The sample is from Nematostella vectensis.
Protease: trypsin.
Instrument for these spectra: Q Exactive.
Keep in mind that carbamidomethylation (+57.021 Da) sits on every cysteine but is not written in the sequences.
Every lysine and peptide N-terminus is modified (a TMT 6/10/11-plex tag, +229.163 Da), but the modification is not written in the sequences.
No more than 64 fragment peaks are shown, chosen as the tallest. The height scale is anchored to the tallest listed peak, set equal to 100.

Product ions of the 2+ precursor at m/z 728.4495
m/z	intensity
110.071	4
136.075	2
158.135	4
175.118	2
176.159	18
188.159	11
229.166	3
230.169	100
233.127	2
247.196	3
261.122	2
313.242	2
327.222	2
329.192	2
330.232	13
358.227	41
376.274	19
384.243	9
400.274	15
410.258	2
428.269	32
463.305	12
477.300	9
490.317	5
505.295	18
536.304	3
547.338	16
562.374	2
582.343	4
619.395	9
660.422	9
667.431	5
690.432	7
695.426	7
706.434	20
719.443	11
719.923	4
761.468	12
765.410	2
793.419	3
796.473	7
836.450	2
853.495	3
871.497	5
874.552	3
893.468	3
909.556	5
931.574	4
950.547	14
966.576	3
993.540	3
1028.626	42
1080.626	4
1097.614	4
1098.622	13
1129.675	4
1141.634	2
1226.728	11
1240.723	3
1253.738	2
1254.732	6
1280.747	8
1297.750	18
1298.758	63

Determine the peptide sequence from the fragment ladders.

The 2+ precursor ion, m/z 728.4495, has neutral mass 1454.884 Da.

The y series goes from the C-terminus, and its starting value is water plus a proton (19.018):
y1 376.274: +357.256 = K(+229.16)
y2 490.317: +114.043 = N
y3 547.338: +57.021 = G
y4 660.422: +113.084 = L/I
y5 761.468: +101.046 = T
y6 874.552: +113.084 = L/I
y7 931.574: +57.022 = G
y8 1028.626: +97.052 = P
y9 1129.675: +101.049 = T
Difference between MH+ and the last y ion: 326.22 = P with the terminal +229.16

b ions, from the N-terminus, starting at a proton (1.007):
b1 327.222: +326.215 = P with the terminal +229.16
b2 428.269: +101.047 = T
b4 582.343: +154.074 = possibly G + P
b5 695.426: +113.083 = L/I
b6 796.473: +101.047 = T
b7 909.556: +113.083 = L/I
b8 966.576: +57.020 = G
b9 1080.626: +114.050 = N
Gap from the last b ion to MH+ - H2O: 357.26 = K(+229.16)

PTPGLTLGNK matches; calculated mass 1454.886 Da. The mass differences alone cannot distinguish L from I.

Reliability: high
Fragment assignments:
230.169  tag ion
1028.626  y8
428.269  b2
376.274  y1
547.338  y3
400.274  a2
761.468  y5
719.443  p-18(2+)
660.422  y4
796.473  b6
695.426  b5
909.556  b7
667.431  a5
490.317  y2
582.343  b4
1129.675  y9
1080.626  b9
931.574  y7
874.552  y6
966.576  b8
410.258  b2-18
327.222  b1